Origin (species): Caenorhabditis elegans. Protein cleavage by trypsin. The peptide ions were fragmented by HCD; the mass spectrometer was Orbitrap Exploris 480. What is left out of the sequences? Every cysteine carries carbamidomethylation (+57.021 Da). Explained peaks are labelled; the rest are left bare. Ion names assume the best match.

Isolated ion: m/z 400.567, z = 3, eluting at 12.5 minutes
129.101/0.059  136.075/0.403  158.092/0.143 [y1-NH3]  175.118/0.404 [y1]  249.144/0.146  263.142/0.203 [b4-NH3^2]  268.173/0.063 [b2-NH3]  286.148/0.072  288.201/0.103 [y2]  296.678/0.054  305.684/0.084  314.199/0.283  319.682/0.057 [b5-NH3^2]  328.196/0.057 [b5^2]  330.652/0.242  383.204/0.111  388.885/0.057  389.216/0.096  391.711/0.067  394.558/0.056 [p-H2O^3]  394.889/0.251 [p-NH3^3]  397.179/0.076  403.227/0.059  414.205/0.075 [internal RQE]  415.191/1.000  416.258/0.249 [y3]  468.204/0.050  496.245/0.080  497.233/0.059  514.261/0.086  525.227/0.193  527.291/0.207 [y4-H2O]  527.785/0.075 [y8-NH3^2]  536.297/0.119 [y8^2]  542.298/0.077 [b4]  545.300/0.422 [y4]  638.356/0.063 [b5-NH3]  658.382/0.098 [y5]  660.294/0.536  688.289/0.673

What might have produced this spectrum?
KRQELEQLR
Est. probability: 99%

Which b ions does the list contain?
b4 and b5.

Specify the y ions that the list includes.
y1, y2, y3, y4, y5 and y8.

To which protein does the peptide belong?
Branchpoint-bridging protein (sfa-1, G5EF97), residues 268 to 276.